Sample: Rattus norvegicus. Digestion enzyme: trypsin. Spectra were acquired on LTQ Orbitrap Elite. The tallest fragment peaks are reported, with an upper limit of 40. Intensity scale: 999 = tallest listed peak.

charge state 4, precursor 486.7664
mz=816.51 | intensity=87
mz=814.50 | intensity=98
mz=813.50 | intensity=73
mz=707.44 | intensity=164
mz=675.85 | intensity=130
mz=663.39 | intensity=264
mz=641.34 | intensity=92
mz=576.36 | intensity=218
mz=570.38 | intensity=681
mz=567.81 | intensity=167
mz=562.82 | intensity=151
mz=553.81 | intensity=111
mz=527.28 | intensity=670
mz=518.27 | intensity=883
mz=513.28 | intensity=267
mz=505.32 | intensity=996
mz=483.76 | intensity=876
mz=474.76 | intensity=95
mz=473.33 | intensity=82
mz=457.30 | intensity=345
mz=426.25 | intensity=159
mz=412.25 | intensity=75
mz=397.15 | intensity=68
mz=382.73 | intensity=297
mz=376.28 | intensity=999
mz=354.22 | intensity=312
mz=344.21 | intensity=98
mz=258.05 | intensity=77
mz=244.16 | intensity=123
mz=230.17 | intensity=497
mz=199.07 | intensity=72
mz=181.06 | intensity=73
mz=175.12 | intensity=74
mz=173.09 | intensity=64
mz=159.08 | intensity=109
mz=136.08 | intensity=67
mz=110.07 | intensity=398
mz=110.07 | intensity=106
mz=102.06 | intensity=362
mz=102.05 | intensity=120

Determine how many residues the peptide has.
Residues: 14.

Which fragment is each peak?
y1 +K[TMT6plex]	376.28
y2 +E	505.32
y3 +A	576.36
y4 +S	663.39
b1 +[TMT6plex]-N	344.21
b2 +I	457.30
b3 +I	570.38
b4 +H	707.44
b4^2	354.22
b5^2 +G	382.73
b6^2 +S	426.25
b7^2 +D	483.76
b8^2 +S	527.28
b10^2 +VE	641.34
y2-H2O^2	244.16
b7-H2O^2	474.76
b8-H2O^2	518.27
b9-H2O^2	567.81
b11-H2O^2	675.85
internal SA	159.08
internal HGSD	397.15
imm(E)	102.06
imm(H)	110.07
cleaved tag	230.17

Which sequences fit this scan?
* [TMT6plex]-NIIHGSDSVESAEK[TMT6plex] [0.99]

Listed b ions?
b1, b2, b3, b4, b5, b6, b7, b8 and b10.

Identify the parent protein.
Nucleoside diphosphate kinase B (Nme2, P19804), residues 115 to 128; it is shared, with other genes numbering 2.

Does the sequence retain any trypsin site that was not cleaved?
Missed cleavages: none.

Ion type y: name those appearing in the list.
y1, y2, y3 and y4.